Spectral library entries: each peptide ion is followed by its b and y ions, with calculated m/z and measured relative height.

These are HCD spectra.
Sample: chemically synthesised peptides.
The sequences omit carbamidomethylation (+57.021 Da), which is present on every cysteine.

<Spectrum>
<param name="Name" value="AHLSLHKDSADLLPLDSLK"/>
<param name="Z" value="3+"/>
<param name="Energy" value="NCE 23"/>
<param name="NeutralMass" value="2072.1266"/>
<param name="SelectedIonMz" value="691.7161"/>
<mzs>209.103 322.187 530.780 588.294 644.836 672.393 701.378 785.477 876.481 933.023</mzs>
<intensities>33 22 11 22 44 100 100 22 22 44</intensities>
<ann>"b2" "b3" "b10++" "b11++" "b12++" "y6" "b13++" "y7" "y16++" "y17++"</ann>
</Spectrum>

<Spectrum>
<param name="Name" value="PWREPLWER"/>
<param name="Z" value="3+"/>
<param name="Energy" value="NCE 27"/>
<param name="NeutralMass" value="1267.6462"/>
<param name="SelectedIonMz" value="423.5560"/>
<mzs>175.119 284.139 285.145 304.162 333.672 350.692 390.214 483.253 490.241 493.264 547.775 569.283 586.304 603.325 666.336 700.378 779.420 829.420</mzs>
<intensities>8 1 9 6 12 2 6 1 31 15 1 8 100 5 2 7 4 1</intensities>
<ann>"y1" "b2" "b4++" "y2" "b5++" "y5++" "b6++" "b7++" "y3" "y7++" "b8++" "b4" "y8++" "y4" "b5" "y5" "b6" "y6"</ann>
</Spectrum>

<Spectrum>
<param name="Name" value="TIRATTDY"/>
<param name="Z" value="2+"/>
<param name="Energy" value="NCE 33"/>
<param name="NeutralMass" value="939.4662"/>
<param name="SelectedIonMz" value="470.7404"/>
<mzs>182.081 215.139 297.108 371.240 380.203 442.277 543.325 644.373 726.342 759.400 839.426</mzs>
<intensities>68 6 17 10 2 3 14 16 21 100 2</intensities>
<ann>"y1" "b2" "y2" "b3" "b7++" "b4" "b5" "b6" "y6" "b7" "y7"</ann>
</Spectrum>

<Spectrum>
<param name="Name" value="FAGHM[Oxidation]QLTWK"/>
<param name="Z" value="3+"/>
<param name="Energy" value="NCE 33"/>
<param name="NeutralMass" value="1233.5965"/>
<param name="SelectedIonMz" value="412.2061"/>
<mzs>147.113 219.113 333.192 344.647 411.713 434.240 480.242 508.753 544.271 547.324 560.229 675.382 688.287 801.371 822.418</mzs>
<intensities>100 20 83 1 4 57 49 32 31 22 1 21 5 1 28</intensities>
<ann>"y1" "b2" "y2" "b6++" "y6++" "y3" "y7++" "y8++" "y9++" "y4" "b5" "y5" "b6" "b7" "y6"</ann>
</Spectrum>

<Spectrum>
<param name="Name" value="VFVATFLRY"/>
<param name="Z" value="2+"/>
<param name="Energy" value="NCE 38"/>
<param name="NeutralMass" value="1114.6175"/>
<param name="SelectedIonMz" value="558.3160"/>
<mzs>182.081 247.144 338.182 346.213 417.250 451.266 598.335 699.382 770.420 869.488 1016.556</mzs>
<intensities>7 74 5 7 1 8 16 40 92 100 18</intensities>
<ann>"y1" "b2" "y2" "b3" "b4" "y3" "y4" "y5" "y6" "y7" "y8"</ann>
</Spectrum>

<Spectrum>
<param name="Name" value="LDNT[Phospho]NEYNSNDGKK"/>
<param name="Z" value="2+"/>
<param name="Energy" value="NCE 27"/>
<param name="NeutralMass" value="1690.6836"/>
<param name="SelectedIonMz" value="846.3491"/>
<mzs>147.113 332.229 343.161 447.256 561.299 584.765 648.331 732.294 762.374 767.261 789.807 925.437 930.324 1044.367 1054.480 1168.523 1360.469</mzs>
<intensities>16 58 21 10 20 10 50 77 66 28 37 100 13 14 62 58 15</intensities>
<ann>"y1" "y3" "b3" "y4" "y5" "y10++" "y6" "y12++" "y7" "b6" "y13++" "y8" "b7" "b8" "y9" "y10" "b11"</ann>
</Spectrum>

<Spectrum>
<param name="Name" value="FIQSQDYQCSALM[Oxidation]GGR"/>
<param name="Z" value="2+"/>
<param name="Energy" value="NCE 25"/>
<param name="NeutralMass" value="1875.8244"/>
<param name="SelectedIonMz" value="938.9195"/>
<mzs>175.119 232.140 261.160 289.162 389.218 436.197 476.250 549.281 579.755 604.309 620.318 637.269 701.298 707.350 719.336 744.814 808.843 865.385 867.381 882.399 995.440 1010.458 1158.503 1170.488 1257.521 1273.530 1328.558 1401.589 1441.642 1488.621 1588.677 1616.679 1645.698 1702.720</mzs>
<intensities>7 8 40 66 77 53 19 41 2 17 29 1 6 48 22 12 95 15 90 17 66 14 55 6 6 86 9 37 8 100 8 16 2 3</intensities>
<ann>"y1" "y2" "b2" "y3" "b3" "y4" "b4" "y5" "y10++" "b5" "y6" "y11++" "y12++" "y7" "b6" "y13++" "y14++" "y15++" "y8" "b7" "y9" "b8" "y10" "b9" "b10" "y11" "b11" "y12" "b12" "y13" "b13" "y14" "b14" "b15"</ann>
</Spectrum>

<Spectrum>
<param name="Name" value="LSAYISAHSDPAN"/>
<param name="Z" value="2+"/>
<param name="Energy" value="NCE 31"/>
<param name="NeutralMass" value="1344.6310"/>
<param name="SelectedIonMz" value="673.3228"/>
<mzs>133.061 201.123 204.098 272.160 301.151 416.178 435.224 503.210 523.251 548.308 571.777 607.296 640.269 706.377 711.306 798.338 843.436 911.422 930.468 1045.495 1074.485 1142.548 1145.522 1213.585 1232.554</mzs>
<intensities>100 57 14 31 77 6 44 3 15 6 6 3 31 2 23 95 8 77 14 67 40 5 36 33 23</intensities>
<ann>"y1" "b2" "y2" "b3" "y3" "y4" "b4" "y5" "b10++" "b5" "b11++" "b12++" "y6" "b7" "y7" "y8" "b8" "y9" "b9" "b10" "y10" "b11" "y11" "b12" "y12"</ann>
</Spectrum>

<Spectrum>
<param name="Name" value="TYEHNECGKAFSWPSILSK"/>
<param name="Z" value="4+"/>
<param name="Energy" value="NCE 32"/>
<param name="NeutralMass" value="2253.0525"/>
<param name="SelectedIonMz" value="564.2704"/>
<mzs>147.113 234.145 265.118 322.703 347.229 394.161 415.742 460.313 531.220 547.345 560.230 595.748 644.398 645.263 663.988 669.283 712.799 718.342 774.305 805.838 830.477 862.427 934.336 991.357 1119.452</mzs>
<intensities>14 32 12 67 28 4 2 18 8 43 4 11 100 7 3 7 12 6 10 3 3 2 10 9 3</intensities>
<ann>"y1" "y2" "b2" "y6++" "y3" "b3" "y7++" "y4" "b4" "y5" "b9++" "b10++" "y6" "b5" "y17+++" "b11++" "b12++" "y18+++" "b6" "b13++" "y7" "y15++" "b7" "b8" "b9"</ann>
</Spectrum>

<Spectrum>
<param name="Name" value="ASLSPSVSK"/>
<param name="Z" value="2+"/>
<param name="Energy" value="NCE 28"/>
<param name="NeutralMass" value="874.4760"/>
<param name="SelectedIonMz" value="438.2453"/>
<mzs>147.113 159.076 234.145 259.153 272.160 302.669 333.213 359.193 402.727 420.245 517.298 604.330 717.414 804.446</mzs>
<intensities>12 25 11 12 4 3 4 9 2 7 86 100 45 14</intensities>
<ann>"y1" "b2" "y2" "y5++" "b3" "y6++" "y3" "b4" "y8++" "y4" "y5" "y6" "y7" "y8"</ann>
</Spectrum>